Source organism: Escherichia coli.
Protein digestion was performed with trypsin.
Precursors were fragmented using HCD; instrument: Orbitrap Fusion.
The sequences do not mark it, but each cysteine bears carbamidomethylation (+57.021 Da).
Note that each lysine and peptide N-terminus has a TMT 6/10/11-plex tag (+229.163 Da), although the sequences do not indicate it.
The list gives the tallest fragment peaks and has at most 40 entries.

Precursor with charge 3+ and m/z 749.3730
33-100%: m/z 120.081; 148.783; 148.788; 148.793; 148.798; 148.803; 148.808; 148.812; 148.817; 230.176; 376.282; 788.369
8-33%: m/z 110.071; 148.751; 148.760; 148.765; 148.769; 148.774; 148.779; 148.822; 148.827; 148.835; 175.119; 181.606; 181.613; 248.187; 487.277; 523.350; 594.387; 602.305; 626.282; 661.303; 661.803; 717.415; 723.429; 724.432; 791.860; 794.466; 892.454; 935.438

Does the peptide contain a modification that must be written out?
Yep: deamidation on N5.

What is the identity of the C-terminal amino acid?
Lysine, K.

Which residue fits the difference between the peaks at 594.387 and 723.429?
Delta = 129.042; match: glutamate (E) (residue mass 129.043).

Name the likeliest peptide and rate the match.
QEDAN(+0.98)FSNNAMAEAFK - 98%

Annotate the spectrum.
F immonium = 120.081 | y1 = 376.282 | b2 = 487.277 | y2 = 523.350 | y3 = 594.387 | b3 = 602.305 | y4 = 723.429 | b5 = 788.369 | y5 = 794.466 | b6 = 935.438

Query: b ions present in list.
b2, b3, b5 and b6.

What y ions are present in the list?
y1, y2, y3, y4 and y5.